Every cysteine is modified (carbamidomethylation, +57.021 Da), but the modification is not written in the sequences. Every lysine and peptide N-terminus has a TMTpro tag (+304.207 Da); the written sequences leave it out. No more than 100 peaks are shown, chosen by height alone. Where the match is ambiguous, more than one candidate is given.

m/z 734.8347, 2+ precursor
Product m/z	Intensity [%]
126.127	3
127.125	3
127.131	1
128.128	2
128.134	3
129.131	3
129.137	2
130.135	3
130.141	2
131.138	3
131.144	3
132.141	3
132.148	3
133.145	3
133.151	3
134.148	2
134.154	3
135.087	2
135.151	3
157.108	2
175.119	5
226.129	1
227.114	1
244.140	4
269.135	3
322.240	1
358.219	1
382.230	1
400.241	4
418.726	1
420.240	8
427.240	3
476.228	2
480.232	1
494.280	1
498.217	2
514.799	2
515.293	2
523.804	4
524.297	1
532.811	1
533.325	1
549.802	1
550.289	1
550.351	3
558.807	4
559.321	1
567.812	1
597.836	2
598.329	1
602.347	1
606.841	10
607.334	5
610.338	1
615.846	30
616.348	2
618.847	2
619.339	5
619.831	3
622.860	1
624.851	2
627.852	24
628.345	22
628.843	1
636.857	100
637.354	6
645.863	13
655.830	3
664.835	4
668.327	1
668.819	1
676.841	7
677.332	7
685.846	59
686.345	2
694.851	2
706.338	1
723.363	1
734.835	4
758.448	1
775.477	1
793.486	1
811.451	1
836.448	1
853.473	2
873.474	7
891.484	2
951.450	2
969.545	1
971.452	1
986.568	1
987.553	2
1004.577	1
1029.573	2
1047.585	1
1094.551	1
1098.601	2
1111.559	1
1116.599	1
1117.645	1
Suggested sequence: DLS[Phospho]RDRS[Phospho]R
ID confidence: 0.99
Next best: none in contention
Modifications: phosphorylation on S3 and phosphorylation on S7; Theoretical neutral mass: 1467.6557 Da; Precursor mass error: -0.6 ppm; Matched intensity: 34%; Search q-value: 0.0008; Protein: Tight junction protein 2 (TJP2, Q9UDY2); Protein's organism: Homo sapiens
Assigned peaks:
- reporter ion, 126.127
- reporter ion, 127.125
- reporter ion, 127.131
- reporter ion, 128.128
- reporter ion, 128.134
- reporter ion, 129.131
- reporter ion, 129.137
- reporter ion, 130.135
- reporter ion, 130.141
- reporter ion, 131.138
- reporter ion, 131.144
- reporter ion, 132.141
- reporter ion, 132.148
- reporter ion, 133.145
- reporter ion, 133.151
- reporter ion, 134.148
- reporter ion, 134.154
- reporter ion, 135.151
- y_1-18, 157.108
- y_1, 175.119
- y_2-98, 244.140
- y_3-98, 400.241
- b_1, 420.240
- y_7-98^2, 476.228
- y_3, 498.217
- b_6-98^2, 515.293
- b_2, 533.325
- b_3-98, 602.347
- precursor-98^2, 685.846
- precursor-98^2 M+1, 686.345
- precursor^2, 734.835
- b_4-98, 758.448
- b_5-98, 873.474
- y_7-98, 951.450
- b_5, 971.452
- b_6-98, 1029.573

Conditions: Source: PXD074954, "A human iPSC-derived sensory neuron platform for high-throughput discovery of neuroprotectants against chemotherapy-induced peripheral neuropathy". Source species: Homo sapiens. SDS lysis, reduction/alkylation, methanol/chloroform precipitation, Lys-C/trypsin digestion, Fe-NTA phosphopeptide enrichment, TMTpro 18plex labelling, high-pH reversed-phase fractionation into 24 fractions, LC-MS/MS on Orbitrap Ascend. Conditions of this sample: run type: fraction series; extract: Fe-NTA phosphopeptide enrichment; fraction: 17. The proteins underwent trypsin digestion. MS instrument: Orbitrap Ascend | fragmentation: HCD.